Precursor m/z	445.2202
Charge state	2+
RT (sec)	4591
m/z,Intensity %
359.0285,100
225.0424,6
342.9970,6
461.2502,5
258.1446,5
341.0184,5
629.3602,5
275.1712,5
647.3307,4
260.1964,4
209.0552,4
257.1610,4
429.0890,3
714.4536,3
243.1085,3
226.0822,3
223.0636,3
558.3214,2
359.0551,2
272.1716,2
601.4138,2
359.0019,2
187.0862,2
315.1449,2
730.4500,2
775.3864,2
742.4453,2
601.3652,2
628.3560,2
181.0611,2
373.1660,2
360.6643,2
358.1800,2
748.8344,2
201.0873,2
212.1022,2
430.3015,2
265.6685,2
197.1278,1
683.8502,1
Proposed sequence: NGAWWQK - 0.90
Modified residues: none
Chemical formula: C42H56N12O10
Calculated mass: 888.4242 Da
Error: +1.8 ppm
Explained intensity: 15%
From protein: Glutamate--cysteine ligase (CT1876, Q8KBB3)
Organism: Chlorobaculum tepidum
Measured neutral mass: 888.426 Da
Stretches of unproven order: G2-A3, Q6-K7
Fragment annotation: 226.0822 = b3-NH3 | 243.1085 = b3 | 257.1610 = y2-H2O | 258.1446 = y2-NH3 | 275.1712 = y2 | 461.2502 = y3 | 647.3307 = y4 | 775.3864 = y6

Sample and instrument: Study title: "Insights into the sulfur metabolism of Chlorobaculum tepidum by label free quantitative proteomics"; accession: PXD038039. The sample material stems from Chlorobaculum tepidum TLS. Lysis in S-TRAP buffer, TCEP/IAA, S-TRAP digestion, C18 desalting; nanoLC (C18, 45 min gradient for globules, 180 min for cells) on Orbitrap Fusion Lumos, DDA, HCD. Conditions of this sample: material: whole cell lysate; time: 40 hours post incubation. Enzyme used for proteolysis: trypsin. Fragmentation = HCD.